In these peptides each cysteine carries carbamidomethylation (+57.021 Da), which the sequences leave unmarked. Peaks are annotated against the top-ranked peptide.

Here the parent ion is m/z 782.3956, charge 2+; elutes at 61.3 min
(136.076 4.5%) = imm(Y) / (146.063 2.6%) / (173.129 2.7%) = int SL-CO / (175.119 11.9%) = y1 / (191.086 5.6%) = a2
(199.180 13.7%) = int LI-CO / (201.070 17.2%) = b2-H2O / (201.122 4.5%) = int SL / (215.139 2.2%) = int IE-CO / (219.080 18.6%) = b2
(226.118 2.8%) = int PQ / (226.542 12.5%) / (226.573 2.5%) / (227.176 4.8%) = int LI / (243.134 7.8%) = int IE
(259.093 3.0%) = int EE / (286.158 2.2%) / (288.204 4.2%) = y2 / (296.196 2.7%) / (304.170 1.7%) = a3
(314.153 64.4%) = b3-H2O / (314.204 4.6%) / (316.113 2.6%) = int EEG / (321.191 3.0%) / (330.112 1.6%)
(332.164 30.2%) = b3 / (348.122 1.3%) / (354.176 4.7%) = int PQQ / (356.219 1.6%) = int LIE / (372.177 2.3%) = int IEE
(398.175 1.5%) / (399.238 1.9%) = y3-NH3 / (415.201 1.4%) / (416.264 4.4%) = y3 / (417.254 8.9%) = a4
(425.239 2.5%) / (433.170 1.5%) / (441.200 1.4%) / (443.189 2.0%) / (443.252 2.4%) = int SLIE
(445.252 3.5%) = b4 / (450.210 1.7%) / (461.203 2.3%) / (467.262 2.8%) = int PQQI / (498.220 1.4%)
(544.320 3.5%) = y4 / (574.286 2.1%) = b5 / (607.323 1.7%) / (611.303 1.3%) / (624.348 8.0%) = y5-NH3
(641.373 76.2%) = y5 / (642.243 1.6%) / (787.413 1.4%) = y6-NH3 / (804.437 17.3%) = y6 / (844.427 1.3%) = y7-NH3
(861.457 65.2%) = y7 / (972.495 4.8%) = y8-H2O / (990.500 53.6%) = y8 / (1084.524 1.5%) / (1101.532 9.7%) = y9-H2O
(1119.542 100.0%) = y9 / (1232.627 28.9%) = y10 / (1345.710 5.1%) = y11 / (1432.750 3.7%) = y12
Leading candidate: MSLIEEGYPQQIR
ID confidence: 0.99
Theoretical neutral mass: 1562.7763 Da | Mass error: +0.2 ppm | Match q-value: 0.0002 | From protein: Alpha-1,4 glucan phosphorylase (FOMPIDRAFT_1124792, S8FLU7) | Residues: 459-471 | Order not shown by the fragments: none

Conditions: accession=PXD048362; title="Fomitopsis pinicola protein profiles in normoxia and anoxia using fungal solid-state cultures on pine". Organism: Fomitopsis pinicola. Proteolysis was carried out with trypsin. Measurements were performed with Orbitrap Exploris 480 as the instrument.